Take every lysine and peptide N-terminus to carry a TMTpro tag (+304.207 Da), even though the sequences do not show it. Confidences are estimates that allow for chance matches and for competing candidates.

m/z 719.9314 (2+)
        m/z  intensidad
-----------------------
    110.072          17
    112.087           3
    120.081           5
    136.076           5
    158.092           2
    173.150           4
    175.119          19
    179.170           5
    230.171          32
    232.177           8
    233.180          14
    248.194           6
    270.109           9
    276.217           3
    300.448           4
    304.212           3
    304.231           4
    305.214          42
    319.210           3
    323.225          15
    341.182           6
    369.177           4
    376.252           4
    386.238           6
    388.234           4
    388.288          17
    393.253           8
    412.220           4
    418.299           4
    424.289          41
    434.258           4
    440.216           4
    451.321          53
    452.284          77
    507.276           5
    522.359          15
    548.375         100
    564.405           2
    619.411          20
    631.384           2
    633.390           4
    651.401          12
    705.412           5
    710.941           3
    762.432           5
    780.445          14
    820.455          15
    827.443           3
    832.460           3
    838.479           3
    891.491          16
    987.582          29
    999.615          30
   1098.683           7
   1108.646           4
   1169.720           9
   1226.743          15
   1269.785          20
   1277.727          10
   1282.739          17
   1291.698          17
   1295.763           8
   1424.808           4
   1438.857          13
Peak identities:
y1 +K	451.32
y2 +P	548.38
y3 +A	619.41
y7	987.58
b1 +F	452.28
b5	820.46
b6 +A	891.49
a1	424.29
parent	1438.86
internal PGD	270.11
internal PGDV	369.18
internal PGDVA	440.22
immonium F	120.08
intact tag	305.21
Putative peptide: FPGDVAPK [0.85]
Modified residues: only the fixed ones
Formula: C55[13C]14H109N11[15N]4O17
Monoisotopic mass: 1437.8477 Da
Error: +0.4 ppm
Explained intensity: 51%
Bonds covered: 4 of 7
Taxon: Homo sapiens
Measured neutral mass: 1437.848 Da
Order not shown by the fragments: P2-V5

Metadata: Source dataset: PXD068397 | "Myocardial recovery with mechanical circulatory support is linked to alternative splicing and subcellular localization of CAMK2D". The sample analysed here came from Homo sapiens. Proteolysis: trypsin. Data acquired on Q Exactive HF-X. Multiply charged fragments may be listed at their singly charged m/z, since the data were charge-deconvoluted.